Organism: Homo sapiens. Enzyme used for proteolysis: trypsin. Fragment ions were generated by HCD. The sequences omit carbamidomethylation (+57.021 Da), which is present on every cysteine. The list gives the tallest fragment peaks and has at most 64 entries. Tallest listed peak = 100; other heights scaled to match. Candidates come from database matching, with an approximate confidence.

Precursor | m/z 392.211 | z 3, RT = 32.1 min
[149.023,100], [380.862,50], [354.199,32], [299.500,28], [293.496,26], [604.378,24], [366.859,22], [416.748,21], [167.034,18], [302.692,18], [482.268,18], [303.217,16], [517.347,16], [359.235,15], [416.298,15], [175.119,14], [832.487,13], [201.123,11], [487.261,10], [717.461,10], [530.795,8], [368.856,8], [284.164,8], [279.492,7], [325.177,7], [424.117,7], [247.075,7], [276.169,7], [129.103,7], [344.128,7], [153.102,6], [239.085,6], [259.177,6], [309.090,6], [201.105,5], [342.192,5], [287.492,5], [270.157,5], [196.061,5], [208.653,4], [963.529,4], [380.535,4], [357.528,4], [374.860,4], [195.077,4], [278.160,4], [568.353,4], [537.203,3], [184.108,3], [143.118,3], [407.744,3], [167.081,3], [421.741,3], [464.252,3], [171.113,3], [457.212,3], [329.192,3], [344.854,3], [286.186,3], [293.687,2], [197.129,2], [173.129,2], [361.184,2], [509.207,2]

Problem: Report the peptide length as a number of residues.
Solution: It has 10 residues.

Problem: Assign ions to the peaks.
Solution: 175.119: y(1) +R; 303.217: y(2) +K; 416.298: y(3) +I; 208.653: y(3)^2+; 517.347: y(4) +T; 259.177: y(4)^2+; 604.378: y(5) +S; 302.692: y(5)^2+; 717.461: y(6) +L; 359.235: y(6)^2+; 832.487: y(7) +D; 416.748: y(7)^2+; 963.529: y(8) +M; 482.268: y(8)^2+; 530.795: y(9)^2+ +P; 354.199: y(9)^3+; 286.186: y(2)-NH3; 293.687: y(5)-H2O^2+; 407.744: y(7)-H2O^2+; 195.077: b(2)-NH3; 184.108: a(2); 344.128: int PMD; 457.212: int PMDL

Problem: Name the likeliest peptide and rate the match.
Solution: NPMDLSTIKR, probability 99%